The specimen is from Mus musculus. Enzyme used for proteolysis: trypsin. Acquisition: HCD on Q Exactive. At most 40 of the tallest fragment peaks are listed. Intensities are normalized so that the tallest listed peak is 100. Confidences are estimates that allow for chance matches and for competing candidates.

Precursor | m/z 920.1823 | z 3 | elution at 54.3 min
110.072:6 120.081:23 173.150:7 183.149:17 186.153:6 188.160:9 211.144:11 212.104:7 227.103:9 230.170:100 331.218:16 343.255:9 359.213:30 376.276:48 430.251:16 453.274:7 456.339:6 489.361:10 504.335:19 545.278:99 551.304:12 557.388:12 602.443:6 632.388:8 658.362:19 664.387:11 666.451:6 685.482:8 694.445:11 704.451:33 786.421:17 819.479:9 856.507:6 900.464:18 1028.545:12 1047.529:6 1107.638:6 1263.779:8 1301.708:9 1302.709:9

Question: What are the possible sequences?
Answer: {"[TMT6plex]-EADIQNFTSFISK[TMT6plex]DSIQK[TMT6plex]": "confident, 99%"}

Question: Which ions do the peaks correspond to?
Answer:
* 120.081 = immonium F
* 230.170 = cleaved tag
* 331.218 = a1
* 359.213 = b1
* 376.276 = y1
* 430.251 = b2
* 504.335 = y2
* 545.278 = b3
* 632.388 = y7^2
* 658.362 = b4
* 704.451 = y4
* 786.421 = b5
* 819.479 = y5
* 856.507 = y11^2
* 900.464 = b6
* 1047.529 = b7
* 1107.638 = y15^2
* 1263.779 = y7

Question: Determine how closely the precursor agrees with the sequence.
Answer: The theoretical value, m/z 920.1792, yields a relative error of +3.4 ppm.

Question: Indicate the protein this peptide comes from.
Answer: Enoyl-CoA delta isomerase 1, mitochondrial (Eci1, P42125), residues 258 to 275.

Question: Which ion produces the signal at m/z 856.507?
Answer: The signal at m/z 856.507 is annotated y11^2: the last 11 residues (TSFISKDSIQK), charge 2+.